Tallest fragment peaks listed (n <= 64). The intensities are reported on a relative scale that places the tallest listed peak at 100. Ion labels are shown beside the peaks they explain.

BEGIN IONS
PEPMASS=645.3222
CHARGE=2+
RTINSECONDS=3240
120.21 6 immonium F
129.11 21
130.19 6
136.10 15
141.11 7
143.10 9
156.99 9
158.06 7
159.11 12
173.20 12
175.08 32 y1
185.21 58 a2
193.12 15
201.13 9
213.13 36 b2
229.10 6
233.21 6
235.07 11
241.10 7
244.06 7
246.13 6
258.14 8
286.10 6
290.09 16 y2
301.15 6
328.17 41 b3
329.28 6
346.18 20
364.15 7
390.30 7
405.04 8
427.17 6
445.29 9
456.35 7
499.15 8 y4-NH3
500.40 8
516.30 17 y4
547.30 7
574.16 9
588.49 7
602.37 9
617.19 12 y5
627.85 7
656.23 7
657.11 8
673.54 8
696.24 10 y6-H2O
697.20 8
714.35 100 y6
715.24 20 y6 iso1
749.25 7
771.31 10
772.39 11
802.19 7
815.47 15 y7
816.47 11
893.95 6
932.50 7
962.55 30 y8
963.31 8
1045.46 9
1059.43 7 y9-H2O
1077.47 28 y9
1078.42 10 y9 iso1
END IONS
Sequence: VLDFTPTPEDR (99%)
Monoisotopic mass: 1288.6299 Da | Precursor error: -0.1 ppm | Explained intensity: 52% | Cleavages seen: 8 of 10 | Protein match: mannose-6-phosphate isomerase (manA, I7G517) | Residues: 299-309 | Residues whose order the peaks leave open: V1-L2, P8-E9

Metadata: Species: Mycolicibacterium smegmatis. Digestion: trypsin. Measurements were performed with Orbitrap Fusion as the instrument. Fragment tolerance: 0.5 m/z.